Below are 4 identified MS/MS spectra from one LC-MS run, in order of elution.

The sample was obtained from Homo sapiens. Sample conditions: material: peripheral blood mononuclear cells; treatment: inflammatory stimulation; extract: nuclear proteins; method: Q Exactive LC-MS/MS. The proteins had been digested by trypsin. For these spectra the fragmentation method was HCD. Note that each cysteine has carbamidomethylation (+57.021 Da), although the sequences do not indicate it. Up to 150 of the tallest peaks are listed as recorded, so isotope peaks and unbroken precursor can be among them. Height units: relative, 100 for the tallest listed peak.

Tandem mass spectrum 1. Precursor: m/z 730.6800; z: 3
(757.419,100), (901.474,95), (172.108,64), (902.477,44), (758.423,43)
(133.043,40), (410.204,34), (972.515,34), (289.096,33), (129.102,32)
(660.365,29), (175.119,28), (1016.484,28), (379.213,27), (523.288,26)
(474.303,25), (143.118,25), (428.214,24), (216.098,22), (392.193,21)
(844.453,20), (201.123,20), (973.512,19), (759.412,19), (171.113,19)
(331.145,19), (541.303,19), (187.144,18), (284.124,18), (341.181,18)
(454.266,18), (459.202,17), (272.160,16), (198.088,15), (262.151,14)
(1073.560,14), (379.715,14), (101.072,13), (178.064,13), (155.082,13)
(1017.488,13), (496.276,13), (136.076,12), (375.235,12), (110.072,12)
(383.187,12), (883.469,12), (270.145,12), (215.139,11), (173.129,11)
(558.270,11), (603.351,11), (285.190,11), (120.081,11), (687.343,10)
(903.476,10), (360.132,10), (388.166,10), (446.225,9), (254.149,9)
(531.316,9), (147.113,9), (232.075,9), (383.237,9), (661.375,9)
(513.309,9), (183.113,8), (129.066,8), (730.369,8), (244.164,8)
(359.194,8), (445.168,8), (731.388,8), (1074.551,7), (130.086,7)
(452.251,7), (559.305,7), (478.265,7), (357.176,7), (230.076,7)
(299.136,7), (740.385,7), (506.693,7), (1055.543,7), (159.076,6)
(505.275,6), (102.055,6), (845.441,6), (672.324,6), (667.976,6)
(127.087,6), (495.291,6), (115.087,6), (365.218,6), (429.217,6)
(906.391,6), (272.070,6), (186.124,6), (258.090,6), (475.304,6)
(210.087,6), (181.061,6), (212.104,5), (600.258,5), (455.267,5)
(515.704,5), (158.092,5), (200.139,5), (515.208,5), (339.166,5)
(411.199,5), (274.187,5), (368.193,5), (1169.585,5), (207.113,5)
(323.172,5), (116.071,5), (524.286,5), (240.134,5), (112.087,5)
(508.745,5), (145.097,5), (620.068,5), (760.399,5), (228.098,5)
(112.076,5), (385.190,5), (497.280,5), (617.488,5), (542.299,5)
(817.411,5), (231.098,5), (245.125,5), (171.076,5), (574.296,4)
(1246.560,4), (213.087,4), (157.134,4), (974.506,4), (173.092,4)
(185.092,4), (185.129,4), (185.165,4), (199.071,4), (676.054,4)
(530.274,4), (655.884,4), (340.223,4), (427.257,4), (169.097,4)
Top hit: VACQVNDNTNTAGSPGEVLSR at M+1
Posterior probability: 85%
Could also be: -
Mods: only the fixed ones
Cleavages seen: 15 of 20
Source protein: Transformation/transcription domain-associated protein (TRRAP, Q9Y4A5)
Taxon: Homo sapiens
Residues whose order the peaks leave open: V1-A2, N6-N10
Assignments: Imm-Q (101.072); Imm-E (102.055); Imm-R-NH3 (112.087); Imm-C(cam) (133.043); a2 (143.118); y1-NH3 (158.092); b2 (171.113); y1 (175.119); internal-AGS-H2O (198.088); internal-AGS (216.098); y2-NH3 (245.125); y2 (262.151); internal-PGE (284.124); internal-GSPG (299.136); b3 (331.145); internal-ACQ (360.132); y3 (375.235); y7^2+ (379.213); y7^2+ iso1 (379.715); internal-CQV (388.166); internal-NDNT (445.168); b4 (459.202); y4 (474.303); y4 iso1 (475.304); internal-PGEVL (496.276); internal-PGEVL iso1 (497.280); a5 (530.274); b5 (558.270); y5 (603.351); y6 (660.365); y7 (757.419); y7 iso1 (758.423); y8 (844.453); y9-H2O (883.469); y9 (901.474); y9 iso1 (902.477); y9 iso2 (903.476); y10 (972.515); y10 iso1 (973.512); y10 iso2 (974.506); y11-H2O (1055.543); y11 (1073.560); y12-H2O (1169.585)

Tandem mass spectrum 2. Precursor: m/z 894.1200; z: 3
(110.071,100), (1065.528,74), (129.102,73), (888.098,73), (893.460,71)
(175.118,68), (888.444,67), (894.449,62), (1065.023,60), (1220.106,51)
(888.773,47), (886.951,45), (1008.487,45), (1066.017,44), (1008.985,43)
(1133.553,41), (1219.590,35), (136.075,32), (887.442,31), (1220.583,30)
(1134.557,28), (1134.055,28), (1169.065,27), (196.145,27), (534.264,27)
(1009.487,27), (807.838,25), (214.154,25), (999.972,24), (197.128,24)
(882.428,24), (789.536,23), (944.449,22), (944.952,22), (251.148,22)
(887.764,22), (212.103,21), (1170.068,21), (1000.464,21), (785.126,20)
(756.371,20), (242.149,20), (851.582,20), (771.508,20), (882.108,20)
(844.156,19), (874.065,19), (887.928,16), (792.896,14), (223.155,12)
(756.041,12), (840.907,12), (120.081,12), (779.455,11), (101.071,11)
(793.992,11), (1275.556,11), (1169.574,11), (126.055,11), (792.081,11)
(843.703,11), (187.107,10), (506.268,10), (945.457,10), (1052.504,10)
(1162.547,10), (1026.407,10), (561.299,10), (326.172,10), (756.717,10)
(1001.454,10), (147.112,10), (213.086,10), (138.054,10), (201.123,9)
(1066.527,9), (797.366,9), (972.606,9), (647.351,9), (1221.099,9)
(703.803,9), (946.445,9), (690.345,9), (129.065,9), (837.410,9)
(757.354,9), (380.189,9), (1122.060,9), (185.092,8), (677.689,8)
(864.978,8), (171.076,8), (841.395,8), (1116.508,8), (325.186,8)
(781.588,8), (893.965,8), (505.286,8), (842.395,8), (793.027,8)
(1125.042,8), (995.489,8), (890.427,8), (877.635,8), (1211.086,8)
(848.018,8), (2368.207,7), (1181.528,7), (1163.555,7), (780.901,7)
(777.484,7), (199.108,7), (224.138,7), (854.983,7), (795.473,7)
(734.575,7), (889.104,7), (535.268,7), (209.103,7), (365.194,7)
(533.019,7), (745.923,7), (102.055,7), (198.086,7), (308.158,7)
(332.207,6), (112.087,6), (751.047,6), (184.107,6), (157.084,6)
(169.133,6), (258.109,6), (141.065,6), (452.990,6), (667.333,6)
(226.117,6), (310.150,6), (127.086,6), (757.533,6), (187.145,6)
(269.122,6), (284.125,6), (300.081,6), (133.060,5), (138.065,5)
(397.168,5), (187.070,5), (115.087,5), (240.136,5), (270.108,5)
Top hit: QLTAHLQDVNRELTNQQEASVER at M+1
Posterior probability: 90%
Could also be: -
Mods: none
Cleavages seen: 12 of 22
Source protein: Dynactin subunit 1 (DCTN1, Q14203)
Taxon: Homo sapiens
Residues whose order the peaks leave open: Q1-L2, N10-N15, A19-E22
Assignments: a1 (101.071); Imm-E (102.055); Imm-H (110.071); Imm-R-NH3 (112.087); y1 (175.118); internal-SV (187.107); internal-AH (209.103); a2 (214.154); internal-HL-CO (223.155); b2-H2O (224.138); b2 (242.149); internal-HL (251.148); internal-QE (258.109); internal-TAH (310.150); b3-H2O (325.186); b3-NH3 (326.172); b5-NH3 (534.264); b5-NH3 iso1 (535.268); y5 (561.299); b6-NH3 (647.351); y6 (690.345); y14^2+ (837.410); y15^2+ (886.951); parent-H2O^3+ (887.764); parent-NH3^3+ (888.098); b8-NH3 (890.427); y16^2+ (944.449); y16^2+ iso1 (944.952); y16^2+ iso2 (945.457); y8 (946.445); b17^2+ (995.489); y17-NH3^2+ (999.972); y17^2+ (1008.487); y17^2+ iso1 (1008.985); y17^2+ iso2 (1009.487); y18^2+ (1065.023); y18^2+ iso1 (1065.528); y19-NH3^2+ (1125.042); y19^2+ (1133.553); y19^2+ iso1 (1134.055); y19^2+ iso2 (1134.557); y20^2+ (1169.065); y20^2+ iso1 (1169.574); y20^2+ iso2 (1170.068); y21-NH3^2+ (1211.086); y21^2+ (1219.590)

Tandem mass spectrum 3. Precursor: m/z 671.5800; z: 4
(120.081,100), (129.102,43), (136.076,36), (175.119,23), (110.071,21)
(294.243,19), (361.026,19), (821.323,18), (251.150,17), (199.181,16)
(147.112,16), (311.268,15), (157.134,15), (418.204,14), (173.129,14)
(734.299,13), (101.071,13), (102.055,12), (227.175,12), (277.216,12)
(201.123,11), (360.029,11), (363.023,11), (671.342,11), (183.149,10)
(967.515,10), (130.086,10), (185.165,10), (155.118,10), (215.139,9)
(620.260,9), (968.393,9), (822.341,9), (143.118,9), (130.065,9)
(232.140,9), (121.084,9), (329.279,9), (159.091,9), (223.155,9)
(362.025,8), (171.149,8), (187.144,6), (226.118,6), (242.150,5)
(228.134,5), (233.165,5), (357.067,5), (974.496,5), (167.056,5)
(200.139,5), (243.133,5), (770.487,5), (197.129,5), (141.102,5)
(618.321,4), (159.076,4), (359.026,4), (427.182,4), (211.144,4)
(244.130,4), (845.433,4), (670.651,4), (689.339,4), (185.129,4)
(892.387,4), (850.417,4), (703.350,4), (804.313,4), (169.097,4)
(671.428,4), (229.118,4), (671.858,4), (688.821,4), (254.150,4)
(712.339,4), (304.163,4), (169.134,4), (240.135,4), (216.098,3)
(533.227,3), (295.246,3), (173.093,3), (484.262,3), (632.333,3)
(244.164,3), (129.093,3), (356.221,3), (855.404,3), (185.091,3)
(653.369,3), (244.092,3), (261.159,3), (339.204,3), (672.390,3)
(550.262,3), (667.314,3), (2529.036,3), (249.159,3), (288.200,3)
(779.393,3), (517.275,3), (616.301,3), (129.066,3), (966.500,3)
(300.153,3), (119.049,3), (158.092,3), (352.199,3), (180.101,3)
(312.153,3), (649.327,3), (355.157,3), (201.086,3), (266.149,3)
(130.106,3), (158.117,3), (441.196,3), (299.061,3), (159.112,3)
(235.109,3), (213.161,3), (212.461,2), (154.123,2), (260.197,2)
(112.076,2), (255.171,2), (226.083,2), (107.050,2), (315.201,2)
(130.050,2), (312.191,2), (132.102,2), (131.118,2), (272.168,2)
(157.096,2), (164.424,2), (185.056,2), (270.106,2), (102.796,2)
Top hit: HLTYN(+0.98)DFINKELILFSNSDNER
Posterior probability: 90%
Could also be: HLTYNDFIN(+0.98)KELILFSNSDNER - 5%
Mods: deamidation on N5
Precursor mass error: -0.6 ppm
Cleavages seen: 12 of 21
Source protein: DNA topoisomerase 2-beta (TOP2B, Q02880)
Taxon: Homo sapiens
Residues whose order the peaks leave open: H1-L2, Y4-F7, I8-E11
Assignments for the first candidate: Imm-E (102.055); Imm-H (110.071); Imm-F (120.081); Imm-F iso1 (121.084); Imm-Y (136.076); y1-NH3 (158.092); y1 (175.119); a2 (223.155); b2 (251.150); y2 (304.163); b3 (352.199); y3 (418.204); y4 (533.227); y5 (620.260); parent-NH3^4+ (667.314); b11^2+ (688.821); y6 (734.299); y7-NH3 (804.313); y7 (821.323); b7 (892.387); b16-H2O^2+ (966.500); y8 (968.393)

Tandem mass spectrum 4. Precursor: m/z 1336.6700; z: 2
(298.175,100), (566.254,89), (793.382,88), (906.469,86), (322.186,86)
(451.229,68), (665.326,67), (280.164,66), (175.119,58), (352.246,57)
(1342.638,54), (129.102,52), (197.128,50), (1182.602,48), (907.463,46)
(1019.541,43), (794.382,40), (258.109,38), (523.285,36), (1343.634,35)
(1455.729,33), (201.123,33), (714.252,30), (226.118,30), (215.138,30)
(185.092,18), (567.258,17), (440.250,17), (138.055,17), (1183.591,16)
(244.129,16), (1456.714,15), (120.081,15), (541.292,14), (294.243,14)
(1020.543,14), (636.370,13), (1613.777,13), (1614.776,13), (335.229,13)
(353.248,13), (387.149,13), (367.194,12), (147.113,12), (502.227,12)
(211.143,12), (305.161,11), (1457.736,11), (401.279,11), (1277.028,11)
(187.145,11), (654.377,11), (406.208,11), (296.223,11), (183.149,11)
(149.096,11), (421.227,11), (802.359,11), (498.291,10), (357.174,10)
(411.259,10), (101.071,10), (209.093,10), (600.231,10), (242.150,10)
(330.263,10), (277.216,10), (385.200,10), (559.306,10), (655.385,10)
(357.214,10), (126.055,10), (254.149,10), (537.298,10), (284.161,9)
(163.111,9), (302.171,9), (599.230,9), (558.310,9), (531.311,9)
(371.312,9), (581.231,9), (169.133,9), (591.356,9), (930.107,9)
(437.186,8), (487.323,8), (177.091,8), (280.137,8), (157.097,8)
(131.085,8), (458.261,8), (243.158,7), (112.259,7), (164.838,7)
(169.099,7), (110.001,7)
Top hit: LTTLSGVQEESALCYLLQVDEFR at M+1
Posterior probability: 90%
Could also be: -
Mods: only the fixed ones
Cleavages seen: 13 of 22
Source protein: Cleavage and polyadenylation specificity factor subunit 2 (CPSF2, Q9P2I0)
Taxon: Homo sapiens
Residues whose order the peaks leave open: L1-T2, T3-E10, S11-A12
Assignments: Imm-Q (101.071); Imm-F (120.081); internal-GV-CO (129.102); internal-GV (157.097); y1 (175.119); a2 (187.145); b2-H2O (197.128); internal-LS (201.123); b2 (215.138); internal-SGV-H2O (226.118); internal-LQ (242.150); internal-SGV (244.129); internal-QE (258.109); internal-TLS-H2O (284.161); b3-H2O (298.175); internal-TLS (302.171); y2-NH3 (305.161); y2 (322.186); internal-VQE (357.174); internal-LSGV (357.214); internal-QEE (387.149); b4-H2O (411.259); internal-LCY (437.186); y3 (451.229); b5-H2O (498.291); y4 (566.254); y4 iso1 (567.258); b7-H2O (654.377); b7-H2O iso1 (655.385); y5 (665.326); y6 (793.382); y6 iso1 (794.382); y7 (906.469); y8 (1019.541); y8 iso1 (1020.543); y9 (1182.602); y10 (1342.638); y10 iso1 (1343.634); y11 (1455.729); y13 (1613.777); y13 iso1 (1614.776)